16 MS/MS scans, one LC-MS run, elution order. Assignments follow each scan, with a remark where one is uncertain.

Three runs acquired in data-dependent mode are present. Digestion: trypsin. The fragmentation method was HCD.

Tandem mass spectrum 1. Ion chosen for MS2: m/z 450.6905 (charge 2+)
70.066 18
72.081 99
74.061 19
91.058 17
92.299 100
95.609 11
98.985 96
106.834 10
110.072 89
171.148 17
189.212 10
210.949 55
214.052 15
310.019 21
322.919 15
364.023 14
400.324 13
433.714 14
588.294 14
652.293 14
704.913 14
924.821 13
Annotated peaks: 652.293 y5, 588.294 y5-CH4SO, 74.061 a1
Best hit: TM(ox)M(ox)MAQR
How sure: very weak
Other possibilities: TM(ox)MM(ox)AQR [very weak]

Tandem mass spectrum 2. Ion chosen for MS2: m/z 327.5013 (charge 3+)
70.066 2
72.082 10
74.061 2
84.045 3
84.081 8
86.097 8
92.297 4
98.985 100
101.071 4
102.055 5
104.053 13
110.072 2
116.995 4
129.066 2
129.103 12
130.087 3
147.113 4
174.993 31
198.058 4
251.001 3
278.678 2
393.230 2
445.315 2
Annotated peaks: 147.113 y1 +K, 74.061 y1^2, 445.315 y4 +GLK, 129.103 y1-H2O, 130.087 y1-NH3, 278.678 y5-H2O^2, 84.045 imm(E-H2O), 84.081 imm(K-NH3), 86.097 imm(L/I), 102.055 imm(E), 104.053 imm(M)
Best hit: M(ox)MGAEGLKK
How sure: moderate
Other possibilities: MM(ox)GAEGLKK [very weak]

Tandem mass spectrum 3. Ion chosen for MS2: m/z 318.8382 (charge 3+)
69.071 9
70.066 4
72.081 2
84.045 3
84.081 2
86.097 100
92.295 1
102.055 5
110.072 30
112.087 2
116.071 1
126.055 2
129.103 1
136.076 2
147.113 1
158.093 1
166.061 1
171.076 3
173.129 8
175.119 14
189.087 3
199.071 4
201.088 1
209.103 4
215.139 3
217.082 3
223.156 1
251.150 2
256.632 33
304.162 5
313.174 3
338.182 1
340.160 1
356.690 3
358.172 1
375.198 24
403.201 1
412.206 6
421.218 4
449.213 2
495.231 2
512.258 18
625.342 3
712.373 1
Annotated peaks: 175.119 y1 +R, 304.162 y2 +E, 375.198 y3 +A, 512.258 y4 +H, 256.632 y4^2, 625.342 y5 +L, 313.174 y5^2, 712.373 y6 +S, 356.690 y6^2, 158.093 y1-NH3, 358.172 y3-NH3, 495.231 y4-NH3, 412.206 y7-H2O^2, 215.139 a2, 189.087 int(ES-CO), 199.071 int(ES-H2O), 201.088 int(AE), 209.103 int(HA), 217.082 int(ES), 223.156 int(LH-CO), 251.150 int(LH), 338.182 int(SLH), 84.045 imm(E-H2O), 86.097 imm(L/I), 102.055 imm(E), 110.072 imm(H), 112.087 imm(R-NH3)
Best hit: IESLHAER
How sure: very strong
Calculated monoisotopic mass: 953.4930 Da
Mass error: -0.3 ppm
Order taken from the database: I1-E2

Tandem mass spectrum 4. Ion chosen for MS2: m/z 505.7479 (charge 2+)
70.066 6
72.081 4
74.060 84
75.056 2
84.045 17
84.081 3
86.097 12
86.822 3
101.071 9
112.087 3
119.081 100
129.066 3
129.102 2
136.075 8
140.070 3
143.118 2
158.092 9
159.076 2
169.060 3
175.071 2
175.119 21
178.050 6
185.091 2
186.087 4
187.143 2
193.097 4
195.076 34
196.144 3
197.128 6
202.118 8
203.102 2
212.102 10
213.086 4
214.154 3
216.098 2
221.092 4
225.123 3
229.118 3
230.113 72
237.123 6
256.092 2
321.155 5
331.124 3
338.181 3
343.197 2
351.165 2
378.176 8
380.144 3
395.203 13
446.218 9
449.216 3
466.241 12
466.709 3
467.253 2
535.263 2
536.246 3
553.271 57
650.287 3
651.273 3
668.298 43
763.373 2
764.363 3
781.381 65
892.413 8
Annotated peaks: 175.119 y1 +R, 338.181 y2 +Y, 395.203 y3 +G, 466.241 y4 +A, 553.271 y5 +S, 668.298 y6 +D, 781.381 y7 +L, 230.113 b2 +TQ, 343.197 b3 +L, 158.092 y1-NH3, 321.155 y2-NH3, 378.176 y3-NH3, 449.216 y4-NH3, 535.263 y5-H2O, 536.246 y5-NH3, 650.287 y6-H2O, 651.273 y6-NH3, 763.373 y7-H2O, 892.413 y8-NH3, 446.218 y8-H2O^2, 212.102 b2-H2O, 213.086 b2-NH3, 74.060 a1, 202.118 a2, 129.066 int(AG), 159.076 int(SA), 193.097 int(GY-CO), 216.098 int(SAG), 221.092 int(GY), 229.118 int(LD), 331.124 int(DSAG), 84.045 imm(Q-NH3), 86.097 imm(L/I), 101.071 imm(Q), 112.087 imm(R-NH3), 136.075 imm(Y)
Best hit: TQLDSAGYR
How sure: very strong
Calculated monoisotopic mass: 1009.4829 Da
Mass error: -1.6 ppm
Order taken from the database: T1-Q2

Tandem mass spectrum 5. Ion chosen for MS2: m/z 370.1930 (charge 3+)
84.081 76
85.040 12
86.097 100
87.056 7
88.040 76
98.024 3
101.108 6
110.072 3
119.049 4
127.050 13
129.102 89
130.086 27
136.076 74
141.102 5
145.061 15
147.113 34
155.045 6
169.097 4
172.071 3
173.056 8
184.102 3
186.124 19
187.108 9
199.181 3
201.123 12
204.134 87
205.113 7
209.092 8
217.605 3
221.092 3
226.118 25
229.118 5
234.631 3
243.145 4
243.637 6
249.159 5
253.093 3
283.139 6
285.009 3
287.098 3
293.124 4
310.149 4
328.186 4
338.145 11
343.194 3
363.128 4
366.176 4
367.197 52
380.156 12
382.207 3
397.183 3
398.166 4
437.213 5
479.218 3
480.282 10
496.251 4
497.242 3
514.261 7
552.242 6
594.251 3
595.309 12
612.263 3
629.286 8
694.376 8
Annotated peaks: 147.113 y1 +K, 204.134 y2 +G, 367.197 y3 +Y, 184.102 y3^2, 480.282 y4 +L, 595.309 y5 +D, 694.376 y6 +V, 173.056 b2 +DG, 287.098 b3 +N, 514.261 b5 +KV, 629.286 b6 +D, 129.102 y1-H2O, 130.086 y1-NH3, 186.124 y2-H2O, 187.108 y2-NH3, 155.045 b2-H2O, 397.183 b4-H2O, 398.166 b4-NH3, 496.251 b5-H2O, 612.263 b6-NH3, 88.040 a1, 145.061 a2, 172.071 int(GN), 201.123 int(DL-CO), 221.092 int(YG), 229.118 int(DL), 243.145 int(NK), 328.186 int(VDL), 343.194 int(KVD), 84.081 imm(K-NH3), 86.097 imm(L/I), 87.056 imm(N), 101.108 imm(K), 136.076 imm(Y)
Best hit: DGNKVDLYGK
How sure: very strong
Calculated monoisotopic mass: 1107.5560 Da
Mass error: +1.0 ppm
Order taken from the database: D1-G2

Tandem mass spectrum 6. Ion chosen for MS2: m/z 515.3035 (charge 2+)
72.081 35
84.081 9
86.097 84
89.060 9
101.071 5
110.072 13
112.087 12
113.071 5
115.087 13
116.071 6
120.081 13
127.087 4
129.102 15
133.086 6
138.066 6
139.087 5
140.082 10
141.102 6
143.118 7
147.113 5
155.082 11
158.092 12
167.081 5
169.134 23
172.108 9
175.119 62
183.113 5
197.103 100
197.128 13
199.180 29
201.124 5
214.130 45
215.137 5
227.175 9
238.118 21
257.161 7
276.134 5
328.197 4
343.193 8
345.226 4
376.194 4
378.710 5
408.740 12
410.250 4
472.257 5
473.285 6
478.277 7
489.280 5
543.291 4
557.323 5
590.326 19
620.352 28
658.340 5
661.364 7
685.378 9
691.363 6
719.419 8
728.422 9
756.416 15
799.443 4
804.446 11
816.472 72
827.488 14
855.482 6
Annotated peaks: 175.119 y1 +R, 345.226 y3 +AV, 473.285 y4 +Q, 620.352 y5 +F, 719.419 y6 +V, 816.472 y7 +P, 408.740 y7^2, 214.130 b2 +GR, 410.250 b4 +PV, 557.323 b5 +F, 685.378 b6 +Q, 343.193 b6^2, 756.416 b7 +A, 378.710 b7^2, 855.482 b8 +V, 158.092 y1-NH3, 257.161 y2-NH3, 328.197 y3-NH3, 799.443 y7-NH3, 478.277 y8-NH3^2, 197.103 b2-NH3, 728.422 a7, 827.488 a8, 169.134 int(PV-CO), 197.128 int(PV), 276.134 int(FQ), 472.257 int(PVFQ), 543.291 int(PVFQA), 72.081 imm(V), 101.071 imm(Q), 112.087 imm(R-NH3), 120.081 imm(F)
Best hit: GRPVFQAVR
How sure: very strong
Calculated monoisotopic mass: 1028.5879 Da
Mass error: +4.4 ppm
Order taken from the database: G1-R2

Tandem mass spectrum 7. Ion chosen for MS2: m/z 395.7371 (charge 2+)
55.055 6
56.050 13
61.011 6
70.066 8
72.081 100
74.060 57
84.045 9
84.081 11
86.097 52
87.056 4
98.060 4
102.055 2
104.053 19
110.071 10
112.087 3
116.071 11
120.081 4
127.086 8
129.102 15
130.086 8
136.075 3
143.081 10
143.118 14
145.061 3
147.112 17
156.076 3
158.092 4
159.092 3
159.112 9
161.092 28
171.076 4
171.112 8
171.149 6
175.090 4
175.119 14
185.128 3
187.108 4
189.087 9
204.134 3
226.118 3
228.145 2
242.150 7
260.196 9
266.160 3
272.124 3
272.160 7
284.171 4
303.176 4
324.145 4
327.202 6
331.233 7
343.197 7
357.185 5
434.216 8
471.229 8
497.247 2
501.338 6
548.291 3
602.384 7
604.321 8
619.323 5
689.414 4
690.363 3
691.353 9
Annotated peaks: 147.112 y1 +K, 260.196 y2 +L, 331.233 y3 +A, 501.338 y5 +GL, 602.384 y6 +T, 689.414 y7 +S, 189.087 b2 +TS, 129.102 y1-H2O, 130.086 y1-NH3, 171.076 b2-H2O, 272.124 b3-H2O, 74.060 a1, 161.092 a2, 242.150 int(GLA), 272.160 int(TGL), 343.197 int(TGLA), 84.081 imm(K-NH3), 86.097 imm(L/I)
Best hit: TSTGLALK
How sure: very strong
Calculated monoisotopic mass: 789.4596 Da
Mass error: +0.0 ppm
Order taken from the database: G4-L5
Probably mixed in: VSGIMGAR/2 at m/z 395.71, with 175.119 y1, 187.108 b2, 303.176 y3, 434.216 y4, 604.321 y6, 691.353 y7

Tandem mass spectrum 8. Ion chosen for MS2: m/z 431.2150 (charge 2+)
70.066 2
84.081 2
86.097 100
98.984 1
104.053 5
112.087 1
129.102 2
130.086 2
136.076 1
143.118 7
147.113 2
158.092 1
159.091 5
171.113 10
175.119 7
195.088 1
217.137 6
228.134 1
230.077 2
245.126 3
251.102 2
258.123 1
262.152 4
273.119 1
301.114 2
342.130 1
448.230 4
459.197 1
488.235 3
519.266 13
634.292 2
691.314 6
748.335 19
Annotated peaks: 175.119 y1 +R, 262.152 y2 +S, 448.230 y3 +W, 519.266 y4 +A, 634.292 y5 +D, 691.314 y6 +G, 748.335 y7 +G, 171.113 b2 +LG, 228.134 b3 +G, 158.092 y1-NH3, 245.126 y2-NH3, 143.118 a2, 230.077 int(GGD), 258.123 int(AW), 301.114 int(GGDA), 86.097 imm(L/I), 112.087 imm(R-NH3), 159.091 imm(W)
Best hit: LGGDAWSR
How sure: very strong
Calculated monoisotopic mass: 860.4141 Da
Mass error: +1.6 ppm
Order taken from the database: none

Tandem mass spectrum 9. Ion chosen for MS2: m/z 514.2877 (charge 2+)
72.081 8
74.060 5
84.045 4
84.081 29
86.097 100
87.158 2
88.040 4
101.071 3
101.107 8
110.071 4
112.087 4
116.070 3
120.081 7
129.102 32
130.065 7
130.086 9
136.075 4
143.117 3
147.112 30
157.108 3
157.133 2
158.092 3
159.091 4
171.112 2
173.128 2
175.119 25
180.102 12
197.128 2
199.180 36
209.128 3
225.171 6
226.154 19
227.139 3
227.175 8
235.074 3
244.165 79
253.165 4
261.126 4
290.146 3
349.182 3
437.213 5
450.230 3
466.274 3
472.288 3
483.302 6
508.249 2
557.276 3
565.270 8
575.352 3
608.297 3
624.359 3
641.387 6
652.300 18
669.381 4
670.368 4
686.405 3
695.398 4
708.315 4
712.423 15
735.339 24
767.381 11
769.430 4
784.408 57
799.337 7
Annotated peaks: 147.112 y1 +K, 244.165 y2 +P, 483.302 b4, 669.381 b5 +W, 784.408 b6 +D, 129.102 y1-H2O, 130.086 y1-NH3, 226.154 y2-H2O, 227.139 y2-NH3, 253.165 b2-NH3, 466.274 b4-NH3, 767.381 b6-NH3, 641.387 a5, 72.081 imm(V), 84.081 imm(K-NH3), 86.097 imm(L/I), 88.040 imm(D), 101.107 imm(K), 112.087 imm(R-NH3), 159.091 imm(W)
Best hit: RLVNWDPK
How sure: very strong
Calculated monoisotopic mass: 1026.5611 Da
Mass error: -0.2 ppm
Order taken from the database: R1-N4
Probably mixed in: LIM(ox)SGAFDR/2 at m/z 513.26, with 175.119 y1, 227.175 b2, 290.146 y2, 437.213 y3, 508.249 y4, 565.270 y5, 652.300 y6, 799.337 y7

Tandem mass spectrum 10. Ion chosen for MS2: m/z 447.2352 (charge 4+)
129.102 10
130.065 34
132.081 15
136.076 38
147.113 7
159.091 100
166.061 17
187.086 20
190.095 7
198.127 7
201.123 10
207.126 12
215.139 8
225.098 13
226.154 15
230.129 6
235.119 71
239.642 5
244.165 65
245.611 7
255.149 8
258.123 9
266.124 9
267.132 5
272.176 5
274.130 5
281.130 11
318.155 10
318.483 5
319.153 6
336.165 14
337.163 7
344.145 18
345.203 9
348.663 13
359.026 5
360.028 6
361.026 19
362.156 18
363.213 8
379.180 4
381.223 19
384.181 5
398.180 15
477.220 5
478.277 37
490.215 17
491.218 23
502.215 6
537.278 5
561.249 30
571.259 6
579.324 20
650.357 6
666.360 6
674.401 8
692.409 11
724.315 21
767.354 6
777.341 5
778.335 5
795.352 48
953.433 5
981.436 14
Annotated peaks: 147.113 y1 +K, 244.165 y2 +P, 381.223 y3 +H, 478.277 y4 +P, 239.642 y4^2, 579.324 y5 +T, 692.409 y6 +L, 225.098 b2 +SH, 362.156 b3 +H, 490.215 b4 +Q, 245.611 b4^2, 561.249 b5 +A, 281.130 b5^2, 724.315 b6 +Y, 795.352 b7 +A, 398.180 b7^2, 981.436 b8 +W, 491.218 b8^2, 129.102 y1-H2O, 226.154 y2-H2O, 363.213 y3-H2O, 674.401 y6-H2O, 344.145 b3-H2O, 777.341 b7-H2O, 767.354 a7, 953.433 a8, 215.139 int(LT), 230.129 int(AW-CO), 235.119 int(PH), 258.123 int(AW), 266.124 int(HQ), 318.155 int(TPH-H2O), 336.165 int(TPH), 337.163 int(HQA), 136.076 imm(Y), 159.091 imm(W)
Best hit: SHHQAYAWLLTPHPK
How sure: very strong
Calculated monoisotopic mass: 1784.9111 Da
Mass error: +0.3 ppm
Order taken from the database: S1-H2

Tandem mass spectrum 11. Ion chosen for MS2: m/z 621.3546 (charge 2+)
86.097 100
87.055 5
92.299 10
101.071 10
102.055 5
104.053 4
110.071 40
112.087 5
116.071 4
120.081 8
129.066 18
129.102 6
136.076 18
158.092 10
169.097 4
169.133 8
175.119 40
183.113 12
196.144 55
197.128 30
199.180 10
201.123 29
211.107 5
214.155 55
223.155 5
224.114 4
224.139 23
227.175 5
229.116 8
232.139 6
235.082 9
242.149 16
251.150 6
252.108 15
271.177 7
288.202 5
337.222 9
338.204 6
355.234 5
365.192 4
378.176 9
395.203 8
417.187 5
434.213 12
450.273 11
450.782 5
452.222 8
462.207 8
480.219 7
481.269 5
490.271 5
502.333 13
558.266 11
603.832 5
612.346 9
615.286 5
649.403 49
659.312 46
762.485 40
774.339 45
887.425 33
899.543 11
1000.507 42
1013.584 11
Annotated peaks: 175.119 y1 +R, 288.202 y2 +I, 502.333 y4 +TI, 649.403 y5 +F, 762.485 y6 +L, 899.543 y7 +H, 450.273 y7^2, 1013.584 y8 +N, 229.116 b2 +EV, 480.219 b4 +NH, 158.092 y1-NH3, 271.177 y2-NH3, 211.107 b2-H2O, 462.207 b4-H2O, 102.055 a1, 201.123 a2, 452.222 a4, 612.346 precursor-H2O^2, 199.180 int(II-CO), 223.155 int(HL-CO), 224.114 int(NH-CO), 227.175 int(II), 251.150 int(HL), 252.108 int(NH), 365.192 int(NHL), 86.097 imm(L/I), 87.055 imm(N), 110.071 imm(H), 112.087 imm(R-NH3), 120.081 imm(F)
Best hit: EVNHLFTIIR
How sure: very strong
Calculated monoisotopic mass: 1240.6928 Da
Mass error: +1.5 ppm
Order taken from the database: E1-V2, T7-I8
Probably mixed in: QILLDTYYGR/2 at m/z 621.33, with 232.139 y2, 242.149 b2, 355.234 b3, 395.203 y3, 558.266 y4, 659.312 y5, 774.339 y6, 887.425 y7, 1000.507 y8

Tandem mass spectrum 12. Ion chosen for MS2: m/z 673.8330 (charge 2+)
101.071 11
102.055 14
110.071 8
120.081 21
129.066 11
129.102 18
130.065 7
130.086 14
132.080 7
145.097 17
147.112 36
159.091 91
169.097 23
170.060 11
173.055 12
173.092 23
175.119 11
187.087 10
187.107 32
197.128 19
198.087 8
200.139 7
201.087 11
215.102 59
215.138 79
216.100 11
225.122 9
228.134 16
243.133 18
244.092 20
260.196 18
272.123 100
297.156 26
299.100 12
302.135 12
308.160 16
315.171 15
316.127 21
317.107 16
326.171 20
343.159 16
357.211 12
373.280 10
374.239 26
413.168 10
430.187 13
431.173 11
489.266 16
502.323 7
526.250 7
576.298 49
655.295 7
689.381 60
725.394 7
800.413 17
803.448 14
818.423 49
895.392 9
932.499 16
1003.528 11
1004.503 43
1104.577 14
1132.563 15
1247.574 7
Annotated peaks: 147.112 y1 +K, 260.196 y2 +L, 374.239 y3 +N, 489.266 y4 +D, 576.298 y5 +S, 689.381 y6 +L, 818.423 y7 +E, 1004.503 y8 +W, 1132.563 y10 +GA, 215.102 b2 +VD, 272.123 b3 +G, 343.159 b4 +A, 129.102 y1-H2O, 130.086 y1-NH3, 357.211 y3-NH3, 800.413 y7-H2O, 187.107 a2, 101.071 int(GA-CO), 129.066 int(GA), 173.055 int(DG), 200.139 int(NL-CO), 215.138 int(EL-CO), 225.122 int(EL-H2O), 228.134 int(NL), 243.133 int(EL), 244.092 int(DGA), 299.100 int(SDN-H2O), 316.127 int(WE), 317.107 int(SDN), 102.055 imm(E), 159.091 imm(W)
Best hit: VDGAWELSDNLK
How sure: very strong
Calculated monoisotopic mass: 1345.6514 Da
Mass error: +0.0 ppm
Order taken from the database: V1-D2

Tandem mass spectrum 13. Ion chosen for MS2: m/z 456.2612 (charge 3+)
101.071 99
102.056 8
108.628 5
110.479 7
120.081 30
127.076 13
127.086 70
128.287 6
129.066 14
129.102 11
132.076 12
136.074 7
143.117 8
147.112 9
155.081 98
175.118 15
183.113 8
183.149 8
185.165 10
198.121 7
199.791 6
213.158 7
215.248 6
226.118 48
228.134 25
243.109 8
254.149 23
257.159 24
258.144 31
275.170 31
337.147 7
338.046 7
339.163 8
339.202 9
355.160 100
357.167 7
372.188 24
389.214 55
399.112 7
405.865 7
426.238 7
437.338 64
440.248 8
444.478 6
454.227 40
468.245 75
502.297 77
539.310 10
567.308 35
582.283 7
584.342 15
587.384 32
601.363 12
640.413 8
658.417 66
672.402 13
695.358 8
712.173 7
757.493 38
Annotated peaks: 147.112 y1 +K, 275.170 y2 +Q, 389.214 y3 +N, 502.297 y4 +L, 601.363 y5 +V, 672.402 y6 +A, 339.202 b3 +LPQ, 468.245 b4 +E, 567.308 b5 +V, 129.102 y1-H2O, 257.159 y2-H2O, 258.144 y2-NH3, 372.188 y3-NH3, 584.342 y5-NH3, 183.149 a2, 440.248 a4, 337.147 int(PQE-H2O), 355.160 int(PQE), 454.227 int(PQEV), 582.283 int(PQEVQ), 101.071 imm(Q), 102.056 imm(E)
Best hit: LPQEVQAVLNQK
How sure: very strong
Calculated monoisotopic mass: 1365.7616 Da
Mass error: +0.1 ppm
Order taken from the database: L1-Q3

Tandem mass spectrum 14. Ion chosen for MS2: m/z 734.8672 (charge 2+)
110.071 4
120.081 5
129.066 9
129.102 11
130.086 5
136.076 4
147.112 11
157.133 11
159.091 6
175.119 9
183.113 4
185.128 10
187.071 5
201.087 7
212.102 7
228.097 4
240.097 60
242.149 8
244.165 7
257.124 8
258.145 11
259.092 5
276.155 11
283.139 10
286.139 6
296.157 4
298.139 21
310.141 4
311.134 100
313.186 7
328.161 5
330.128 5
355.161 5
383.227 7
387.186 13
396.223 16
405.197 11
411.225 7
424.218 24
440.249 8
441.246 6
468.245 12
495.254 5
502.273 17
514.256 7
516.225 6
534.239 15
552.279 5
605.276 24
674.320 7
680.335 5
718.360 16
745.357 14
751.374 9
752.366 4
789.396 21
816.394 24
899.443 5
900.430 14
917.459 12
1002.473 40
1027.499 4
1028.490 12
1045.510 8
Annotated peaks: 147.112 y1 +K, 276.155 y2 +E, 405.197 y3 +E, 534.239 y4 +E, 605.276 y5 +A, 718.360 y6 +L, 789.396 y7 +A, 917.459 y8 +Q, 1045.510 y9 +Q, 240.097 b2 +(pyro)-QQ, 311.134 b3 +A, 424.218 b4 +L, 552.279 b5 +Q, 680.335 b6 +Q, 751.374 b7 +A, 129.102 y1-H2O, 130.086 y1-NH3, 258.145 y2-H2O, 387.186 y3-H2O, 516.225 y4-H2O, 899.443 y8-H2O, 900.430 y8-NH3, 1027.499 y9-H2O, 1028.490 y9-NH3, 514.256 y9-H2O^2, 212.102 a2, 283.139 a3, 396.223 a4, 157.133 int(AL-CO), 185.128 int(AL), 201.087 int(AE), 242.149 int(LQ), 257.124 int(QQ), 259.092 int(EE), 313.186 int(QAL), 328.161 int(QQA), 330.128 int(AEE), 441.246 int(QALQ)
Best hit: (pyro)-QQALQQALAEEEK
How sure: very strong
Calculated monoisotopic mass: 1467.7205 Da
Mass error: -0.5 ppm
Order taken from the database: Q1-Q2

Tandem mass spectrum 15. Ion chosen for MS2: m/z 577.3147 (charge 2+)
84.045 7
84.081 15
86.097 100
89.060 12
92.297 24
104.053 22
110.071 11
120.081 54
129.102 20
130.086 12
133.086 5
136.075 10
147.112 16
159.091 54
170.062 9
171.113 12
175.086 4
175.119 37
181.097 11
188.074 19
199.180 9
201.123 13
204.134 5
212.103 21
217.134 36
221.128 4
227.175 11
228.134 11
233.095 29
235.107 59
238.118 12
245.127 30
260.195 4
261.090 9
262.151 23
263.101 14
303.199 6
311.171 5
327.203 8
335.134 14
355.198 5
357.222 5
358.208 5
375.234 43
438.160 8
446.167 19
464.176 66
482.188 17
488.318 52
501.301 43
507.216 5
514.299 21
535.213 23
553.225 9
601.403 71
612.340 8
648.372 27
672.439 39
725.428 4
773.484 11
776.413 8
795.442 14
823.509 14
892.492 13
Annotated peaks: 175.119 y1 +R, 262.151 y2 +S, 375.234 y3 +L, 488.318 y4 +I, 601.403 y5 +L, 672.439 y6 +A, 773.484 y7 +T, 482.188 b5, 553.225 b6 +A, 245.127 y2-NH3, 357.222 y3-H2O, 358.208 y3-NH3, 464.176 b5-H2O, 535.213 b6-H2O, 84.045 a1, 199.180 int(LI-CO), 201.123 int(LS), 227.175 int(LI), 86.097 imm(L/I)
Best hit: (pyro)-QDGPTALILSR
How sure: very strong
Calculated monoisotopic mass: 1152.6139 Da
Mass error: +0.8 ppm
Order taken from the database: Q1-P4
Probably mixed in: MEPFFPSGLK/2 at m/z 576.79, with 147.112 y1, 260.195 y2, 261.090 b2, 501.301 y5, 648.372 y6, 795.442 y7, 892.492 y8

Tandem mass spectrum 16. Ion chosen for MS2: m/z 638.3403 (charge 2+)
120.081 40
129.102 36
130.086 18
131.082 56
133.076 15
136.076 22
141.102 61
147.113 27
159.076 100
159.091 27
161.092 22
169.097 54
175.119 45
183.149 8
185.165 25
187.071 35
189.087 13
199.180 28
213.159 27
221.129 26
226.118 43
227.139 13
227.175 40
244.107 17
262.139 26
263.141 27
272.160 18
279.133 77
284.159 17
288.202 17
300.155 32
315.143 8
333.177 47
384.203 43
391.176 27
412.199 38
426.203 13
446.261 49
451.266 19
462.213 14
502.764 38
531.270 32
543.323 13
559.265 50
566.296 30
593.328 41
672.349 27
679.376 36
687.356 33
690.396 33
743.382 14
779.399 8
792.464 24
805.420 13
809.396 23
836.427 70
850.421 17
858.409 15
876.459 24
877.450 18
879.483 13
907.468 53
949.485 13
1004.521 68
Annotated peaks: 147.113 y1 +K, 262.139 y2 +D, 333.177 y3 +A, 446.261 y4 +I, 593.328 y5 +F, 779.399 y6 +W, 836.427 y7 +G, 907.468 y8 +A, 1004.521 y9 +P, 502.764 y9^2, 159.076 b2 +SA, 272.160 b3 +L, 129.102 y1-H2O, 130.086 y1-NH3, 131.082 a2, 226.118 int(PAG), 315.143 int(AGW), 391.176 int(GWF), 412.199 int(PAGW), 462.213 int(AGWF), 559.265 int(PAGWF), 672.349 int(PAGWFI), 120.081 imm(F), 159.091 imm(W)
Best hit: SALPAGWFIADK
How sure: very strong
Calculated monoisotopic mass: 1274.6659 Da
Mass error: +0.1 ppm
Order taken from the database: S1-A2
Probably mixed in: DALVADFPGLTR/2 at m/z 637.84, with 175.119 y1, 187.071 b2, 300.155 b3, 543.323 y5, 690.396 y6, 805.420 y7, 876.459 y8